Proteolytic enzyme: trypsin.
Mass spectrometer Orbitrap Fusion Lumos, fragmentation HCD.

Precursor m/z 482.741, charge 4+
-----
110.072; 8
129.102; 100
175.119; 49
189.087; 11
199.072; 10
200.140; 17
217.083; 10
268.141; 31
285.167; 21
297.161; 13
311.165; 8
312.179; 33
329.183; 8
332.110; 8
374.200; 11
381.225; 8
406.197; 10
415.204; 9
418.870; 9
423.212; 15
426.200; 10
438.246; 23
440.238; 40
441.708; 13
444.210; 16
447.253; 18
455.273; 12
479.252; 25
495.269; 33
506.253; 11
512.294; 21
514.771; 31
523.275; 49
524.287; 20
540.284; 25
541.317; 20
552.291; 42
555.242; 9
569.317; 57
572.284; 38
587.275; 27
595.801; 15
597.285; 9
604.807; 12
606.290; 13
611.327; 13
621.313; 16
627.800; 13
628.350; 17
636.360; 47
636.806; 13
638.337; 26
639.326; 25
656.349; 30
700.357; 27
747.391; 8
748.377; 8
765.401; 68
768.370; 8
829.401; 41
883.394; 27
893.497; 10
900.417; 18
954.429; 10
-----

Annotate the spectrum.
  175.119 y1
  312.179 y2
  440.238 y3
  587.275 y4
  700.357 y5
  829.401 y6
  415.204 y6^2
  479.252 y7^2
  514.771 y8^2
  572.284 y9^2
  636.806 y10^2
  285.167 b2
  455.273 b4
  512.294 b5
  569.317 b6
  656.349 b7
  900.417 b9
  423.212 y3-NH3
  523.275 y4-CH4SO
  636.360 y5-CH4SO
  765.401 y6-CH4SO
  406.197 y6-H2O^2
  893.497 y7-CH4SO
  447.253 y7-CH4SO^2
  506.253 y8-NH3^2
  540.284 y9-CH4SO^2
  604.807 y10-CH4SO^2
  627.800 y10-H2O^2
  268.141 b2-NH3
  381.225 b3-NH3
  438.246 b4-NH3
  495.269 b5-NH3
  552.291 b6-NH3
  638.337 b7-H2O
  639.326 b7-NH3
  768.370 b8-NH3
  883.394 b9-NH3
  441.708 b9-H2O^2
  954.429 b10-NH3
  606.290 b12-NH3^2
  628.350 a7
  189.087 int(SE-CO)
  199.072 int(SE-H2O)
  200.140 int(AK)
  217.083 int(SE)
  329.183 int(AKE)
  332.110 int(SED)
  444.210 int(EDAK)
  110.072 imm H

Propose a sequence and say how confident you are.
QRLGGGSEDAKEIM[Oxidation]QHR
P(correct): 0.99

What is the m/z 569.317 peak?
Peak m/z 569.317 -> b6: the first 6 residues (QRLGGG), charge 1+.